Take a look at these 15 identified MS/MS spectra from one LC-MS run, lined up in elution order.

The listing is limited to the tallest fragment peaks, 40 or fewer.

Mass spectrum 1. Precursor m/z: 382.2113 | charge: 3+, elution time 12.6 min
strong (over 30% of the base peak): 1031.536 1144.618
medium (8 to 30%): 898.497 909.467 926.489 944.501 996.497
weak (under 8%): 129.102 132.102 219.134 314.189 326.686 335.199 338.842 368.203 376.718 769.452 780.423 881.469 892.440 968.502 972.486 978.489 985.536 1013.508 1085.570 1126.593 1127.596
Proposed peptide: RARERQESL
Estimated confidence: 90%
Assignments: precursor at 1144.618 | b(7) at 926.489 | b(7)-NH3 at 909.467 | b(8)-NH3 at 996.497 | a(7) at 898.497 | b(6)-NH3 at 780.423 | b(5) 2+ at 335.199 | y(2) at 219.134 | b(5)-NH3 2+ at 326.686 | y(1) at 132.102

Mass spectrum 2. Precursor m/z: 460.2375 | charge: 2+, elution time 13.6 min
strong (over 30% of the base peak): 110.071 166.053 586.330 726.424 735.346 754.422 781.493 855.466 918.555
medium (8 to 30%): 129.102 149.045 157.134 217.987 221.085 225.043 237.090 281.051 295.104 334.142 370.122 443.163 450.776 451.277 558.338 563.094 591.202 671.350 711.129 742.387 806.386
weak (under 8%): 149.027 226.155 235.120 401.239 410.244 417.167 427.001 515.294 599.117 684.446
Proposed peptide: LASRSAPAM(+15.99)
Estimated confidence: 99%
Assignments: b(8) at 754.422 | b(6) at 586.330 | y(7) at 735.346 | y(1) at 166.053 | a(8) at 726.424 | y(8) at 806.386 | y(3) at 334.142 | y(7)-CH4SO at 671.350 | a(6) at 558.338 | y(2) at 237.090 | y(8)-CH4SO at 742.387 | a(2) at 157.134 | b(5) at 515.294

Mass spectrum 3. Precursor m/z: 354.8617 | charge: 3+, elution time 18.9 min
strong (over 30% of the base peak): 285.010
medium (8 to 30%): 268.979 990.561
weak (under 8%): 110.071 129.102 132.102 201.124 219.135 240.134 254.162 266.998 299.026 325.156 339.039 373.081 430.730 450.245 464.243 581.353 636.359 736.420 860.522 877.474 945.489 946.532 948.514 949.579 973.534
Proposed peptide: VEEKTKESL
Estimated confidence: 90%
Assignments: y(8)-H2O at 945.489 | y(1) at 132.102 | a(2) at 201.124 | y(2) at 219.135

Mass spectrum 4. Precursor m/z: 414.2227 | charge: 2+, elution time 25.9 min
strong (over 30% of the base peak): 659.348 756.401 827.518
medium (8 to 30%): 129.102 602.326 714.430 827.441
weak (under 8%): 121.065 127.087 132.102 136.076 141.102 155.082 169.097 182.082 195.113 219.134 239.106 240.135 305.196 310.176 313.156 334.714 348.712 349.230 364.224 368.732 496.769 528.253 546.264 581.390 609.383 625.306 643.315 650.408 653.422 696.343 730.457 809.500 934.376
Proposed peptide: APGGGEARL
Estimated confidence: 95%
Assignments: y(8) at 756.401 | y(7) at 659.348 | precursor at 827.441 | y(6) at 602.326 | a(2) at 141.102 | y(1) at 132.102 | PG internal at 155.082 | b(2) at 169.097 | b(8) at 696.343 | PG-CO internal at 127.087

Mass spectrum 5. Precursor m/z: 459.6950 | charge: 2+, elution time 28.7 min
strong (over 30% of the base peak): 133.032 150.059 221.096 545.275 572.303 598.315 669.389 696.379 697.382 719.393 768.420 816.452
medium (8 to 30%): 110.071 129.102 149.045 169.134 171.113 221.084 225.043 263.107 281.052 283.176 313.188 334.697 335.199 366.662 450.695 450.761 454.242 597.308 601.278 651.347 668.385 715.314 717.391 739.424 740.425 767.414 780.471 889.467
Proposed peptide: GEMM(+15.99)GGHAI
Estimated confidence: 85%
Assignments: imm. H at 110.071 | precursor-H2O 2+ at 450.695 | y(6) at 601.278 | y(5) at 454.242 | y(7) 2+ at 366.662

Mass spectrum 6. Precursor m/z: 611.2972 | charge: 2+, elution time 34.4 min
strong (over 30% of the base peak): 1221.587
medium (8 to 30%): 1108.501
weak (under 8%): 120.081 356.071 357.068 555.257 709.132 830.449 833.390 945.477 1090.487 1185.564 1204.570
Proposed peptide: FEDRERQEL
Estimated confidence: 90%
Assignments: precursor at 1221.587 | y(7) at 945.477 | y(6) at 830.449 | b(8) at 1090.487 | imm. F at 120.081 | b(6) at 833.390

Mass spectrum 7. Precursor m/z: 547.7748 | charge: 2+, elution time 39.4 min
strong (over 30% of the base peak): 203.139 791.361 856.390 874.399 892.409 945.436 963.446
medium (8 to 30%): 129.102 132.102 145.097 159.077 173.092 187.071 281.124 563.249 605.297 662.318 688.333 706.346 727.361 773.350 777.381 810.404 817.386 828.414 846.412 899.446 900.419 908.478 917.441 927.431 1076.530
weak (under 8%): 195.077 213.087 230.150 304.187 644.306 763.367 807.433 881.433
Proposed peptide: GETKM(+15.99)VETAL
Estimated confidence: 99%
Assignments: b(8)-H2O at 874.399 | b(8) at 892.409 | b(7) at 791.361 | y(2) at 203.139 | b(9) at 963.446 | b(9)-H2O at 945.436 | y(1) at 132.102 | b(6) at 662.318 | TA-CO internal at 145.097 | b(7)-H2O at 773.350 | TA internal at 173.092 | b(2) at 187.071 | a(2) at 159.077 | b(9)-CH4SO at 899.446 | b(7)-CH4SO at 727.361 | y(8) at 908.478 | b(8)-CH4SO at 828.414 | b(5) at 563.249 | y(7) at 807.433 | b(6)-H2O at 644.306 | TK internal at 230.150 | y(3) at 304.187 | a(7) at 763.367

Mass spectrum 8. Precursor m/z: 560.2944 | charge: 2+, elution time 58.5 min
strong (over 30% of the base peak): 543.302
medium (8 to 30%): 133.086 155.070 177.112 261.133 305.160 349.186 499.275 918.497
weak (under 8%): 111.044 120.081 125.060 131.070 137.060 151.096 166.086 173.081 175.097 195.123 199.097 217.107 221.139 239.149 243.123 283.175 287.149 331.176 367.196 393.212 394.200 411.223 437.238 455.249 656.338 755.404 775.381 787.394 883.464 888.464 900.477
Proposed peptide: REIQEVQAF
Estimated confidence: 90%
Assignments: b(5) at 656.338 | b(7) at 883.464 | b(6) at 755.404 | y(1) at 166.086 | imm. F at 120.081

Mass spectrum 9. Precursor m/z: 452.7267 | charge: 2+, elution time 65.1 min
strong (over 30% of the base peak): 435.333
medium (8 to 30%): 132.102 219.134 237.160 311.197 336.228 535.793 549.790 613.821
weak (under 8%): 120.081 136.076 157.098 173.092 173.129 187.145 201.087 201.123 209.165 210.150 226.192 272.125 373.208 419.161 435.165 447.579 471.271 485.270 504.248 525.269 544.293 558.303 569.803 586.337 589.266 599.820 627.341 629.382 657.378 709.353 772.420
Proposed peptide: AEAM(+15.99)LGPSL
Estimated confidence: 99%
Assignments: y(1) at 132.102 | y(2) at 219.134 | a(2) at 173.092 | b(8)-CH4SO at 709.353 | b(6)-CH4SO at 525.269 | b(4) at 419.161 | y(2)-H2O at 201.123 | y(4) at 373.208 | b(3) at 272.125 | b(2) at 201.087 | b(6) at 589.266

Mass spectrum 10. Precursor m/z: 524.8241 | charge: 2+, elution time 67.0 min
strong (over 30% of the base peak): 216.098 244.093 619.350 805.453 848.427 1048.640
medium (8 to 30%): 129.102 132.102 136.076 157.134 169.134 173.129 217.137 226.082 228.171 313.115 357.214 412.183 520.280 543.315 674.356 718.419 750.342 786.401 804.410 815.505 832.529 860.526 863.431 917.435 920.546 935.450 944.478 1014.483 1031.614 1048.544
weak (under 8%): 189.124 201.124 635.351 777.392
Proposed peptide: KEVKIYVGL
Estimated confidence: 90%
Assignments: precursor at 1048.640 | a(7) at 832.529 | y(8) at 920.546 | y(1) at 132.102 | b(7) at 860.526 | imm. Y at 136.076 | b(3) at 357.214 | y(2) at 189.124

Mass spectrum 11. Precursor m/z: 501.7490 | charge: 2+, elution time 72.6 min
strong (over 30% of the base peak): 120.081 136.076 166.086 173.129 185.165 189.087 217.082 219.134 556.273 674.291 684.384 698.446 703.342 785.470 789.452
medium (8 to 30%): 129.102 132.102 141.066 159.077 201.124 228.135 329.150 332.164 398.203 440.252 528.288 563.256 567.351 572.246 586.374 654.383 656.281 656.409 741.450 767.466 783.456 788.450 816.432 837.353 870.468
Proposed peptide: GEIFSAHEL
Estimated confidence: 99%
Assignments: imm. F at 120.081 | y(6) at 703.342 | y(5) at 556.273 | y(7) at 816.432 | a(2) at 159.077 | y(3) at 398.203 | y(1) at 132.102

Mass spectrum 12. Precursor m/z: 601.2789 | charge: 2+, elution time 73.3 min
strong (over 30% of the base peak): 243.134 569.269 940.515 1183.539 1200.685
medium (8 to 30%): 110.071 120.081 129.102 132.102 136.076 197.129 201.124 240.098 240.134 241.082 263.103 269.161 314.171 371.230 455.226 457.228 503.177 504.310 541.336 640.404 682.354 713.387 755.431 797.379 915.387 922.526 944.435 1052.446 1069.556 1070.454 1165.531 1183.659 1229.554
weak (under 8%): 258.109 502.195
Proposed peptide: QEFDINGEHL
Estimated confidence: 99%
Assignments: y(5) at 569.269 | imm. F at 120.081 | y(6) at 682.354 | y(2) at 269.161 | b(8)-H2O at 915.387 | y(7) at 797.379 | b(9)-H2O at 1052.446 | b(4)-NH3 at 503.177 | imm. H at 110.071 | y(1) at 132.102 | b(9) at 1070.454 | b(2)-H2O at 240.098 | y(4) at 455.226 | b(2)-NH3 at 241.082 | b(4)-H2O at 502.195 | b(2) at 258.109
Likely also present: KELGLVDGQEL, 2+, precursor 600.83. Ions: b(3) at 371.230 | b(5) at 541.336 | b(6) at 640.404 | b(7) at 755.431 | b(9) at 940.515 | b(10) at 1069.556

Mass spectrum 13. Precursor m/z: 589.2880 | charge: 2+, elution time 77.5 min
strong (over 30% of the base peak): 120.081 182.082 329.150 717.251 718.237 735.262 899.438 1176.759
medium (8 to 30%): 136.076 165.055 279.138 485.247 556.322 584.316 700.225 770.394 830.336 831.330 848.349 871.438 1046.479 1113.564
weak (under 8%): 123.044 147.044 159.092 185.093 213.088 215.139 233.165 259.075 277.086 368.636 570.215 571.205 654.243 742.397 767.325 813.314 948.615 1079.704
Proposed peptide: REAQVWEM(+15.99)L
Estimated confidence: 99%
Assignments: b(7) at 899.438 | b(6) at 770.394 | b(5) at 584.316 | y(2) at 279.138 | a(7) at 871.438 | a(5) at 556.322 | b(8) at 1046.479 | b(4) at 485.247 | a(6) at 742.397 | imm. W at 159.092 | y(2)-CH4SO at 215.139

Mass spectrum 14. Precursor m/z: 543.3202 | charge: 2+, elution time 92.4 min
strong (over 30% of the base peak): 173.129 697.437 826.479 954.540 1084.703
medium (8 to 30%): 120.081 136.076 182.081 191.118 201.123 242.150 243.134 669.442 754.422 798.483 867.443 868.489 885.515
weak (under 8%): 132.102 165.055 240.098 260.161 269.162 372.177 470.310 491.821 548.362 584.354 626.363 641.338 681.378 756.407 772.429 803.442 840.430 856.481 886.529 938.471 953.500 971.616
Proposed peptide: SLIRNLEQL
Estimated confidence: 99%
Assignments: b(7) at 826.479 | b(8) at 954.540 | a(2) at 173.129 | b(6) at 697.437 | y(2)-NH3 at 243.134 | y(2)-H2O at 242.150 | y(6)-H2O at 754.422 | y(7) at 885.515 | a(6) at 669.442 | y(7)-NH3 at 868.489 | a(7) at 798.483 | b(2) at 201.123 | y(1) at 132.102 | y(6) at 772.429 | y(2) at 260.161 | b(5) at 584.354 | b(4) at 470.310 | y(3)-NH3 at 372.177

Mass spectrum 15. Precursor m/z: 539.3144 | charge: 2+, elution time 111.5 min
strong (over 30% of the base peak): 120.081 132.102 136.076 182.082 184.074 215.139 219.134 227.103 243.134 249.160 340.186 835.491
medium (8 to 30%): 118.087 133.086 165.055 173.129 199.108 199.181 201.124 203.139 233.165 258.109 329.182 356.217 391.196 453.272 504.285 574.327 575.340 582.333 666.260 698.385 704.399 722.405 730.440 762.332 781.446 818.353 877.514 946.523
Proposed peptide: IELFDKLSL
Estimated confidence: 99%
Assignments: a(2) at 215.139 | imm. F at 120.081 | y(7) at 835.491 | y(2) at 219.134 | b(2) at 243.134 | y(1) at 132.102 | y(6) at 722.405 | y(6)-H2O at 704.399 | y(5) at 575.340 | b(8) at 946.523 | b(3) at 356.217 | FDK internal at 391.196 | y(2)-H2O at 201.124

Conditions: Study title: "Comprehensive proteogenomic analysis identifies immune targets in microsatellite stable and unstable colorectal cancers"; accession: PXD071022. The biological material was derived from Homo sapiens. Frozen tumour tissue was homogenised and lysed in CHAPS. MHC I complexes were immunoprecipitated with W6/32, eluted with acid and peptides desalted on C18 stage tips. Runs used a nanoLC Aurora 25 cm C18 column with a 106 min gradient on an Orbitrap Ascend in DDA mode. The sample: material: primary tumor tissue (colon); clinical group: colorectal adenocarcinoma; extract: HLA class I peptides (W6/32 immunoprecipitation). No enzymatic digestion preceded the measurement of these peptides. Run on Orbitrap Ascend.